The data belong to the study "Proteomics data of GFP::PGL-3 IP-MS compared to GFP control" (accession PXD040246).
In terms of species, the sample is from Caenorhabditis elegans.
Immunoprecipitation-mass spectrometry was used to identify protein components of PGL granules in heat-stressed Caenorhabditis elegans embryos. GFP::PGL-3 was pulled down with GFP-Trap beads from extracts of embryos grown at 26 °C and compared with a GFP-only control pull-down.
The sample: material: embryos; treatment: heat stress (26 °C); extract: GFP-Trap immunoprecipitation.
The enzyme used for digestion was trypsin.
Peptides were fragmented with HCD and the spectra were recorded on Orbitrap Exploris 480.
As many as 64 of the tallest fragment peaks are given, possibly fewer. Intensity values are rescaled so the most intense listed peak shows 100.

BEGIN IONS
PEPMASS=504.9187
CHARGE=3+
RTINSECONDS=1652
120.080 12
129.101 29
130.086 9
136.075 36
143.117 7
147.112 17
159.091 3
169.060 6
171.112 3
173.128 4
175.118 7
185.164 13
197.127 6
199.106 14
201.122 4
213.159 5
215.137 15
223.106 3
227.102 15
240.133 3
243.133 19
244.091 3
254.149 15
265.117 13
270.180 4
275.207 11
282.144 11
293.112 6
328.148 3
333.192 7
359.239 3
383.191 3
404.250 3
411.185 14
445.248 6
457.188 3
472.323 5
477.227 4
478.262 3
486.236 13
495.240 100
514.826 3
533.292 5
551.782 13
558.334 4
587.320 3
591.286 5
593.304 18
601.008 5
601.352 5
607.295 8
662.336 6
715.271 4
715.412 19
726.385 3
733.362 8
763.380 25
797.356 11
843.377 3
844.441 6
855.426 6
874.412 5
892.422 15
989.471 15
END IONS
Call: (-18.01)-EGLELPETEEEKK (0.70) or none of these (0.30)
Fragment assignments: 129.101 (y1-H2O); 130.086 (y1-NH3); 143.117 (internal GL-CO); 147.112 (y1); 169.060 (b2); 171.112 (internal GL); 199.106 (internal PE-CO); 215.137 (internal LE-CO); 227.102 (internal PE); 243.133 (internal LE); 254.149 (a3); 275.207 (y2); 282.144 (b3); 328.148 (internal PET); 383.191 (a4); 404.250 (y3); 411.185 (b4); 457.188 (internal PETE); 486.236 (y8-H2O++); 495.240 (y8++); 533.292 (y4); 551.782 (y9++); 607.295 (y10-H2O++); 662.336 (y5); 715.271 (internal PETEEE); 763.380 (y6); 874.412 (y7-H2O); 892.422 (y7); 989.471 (y8)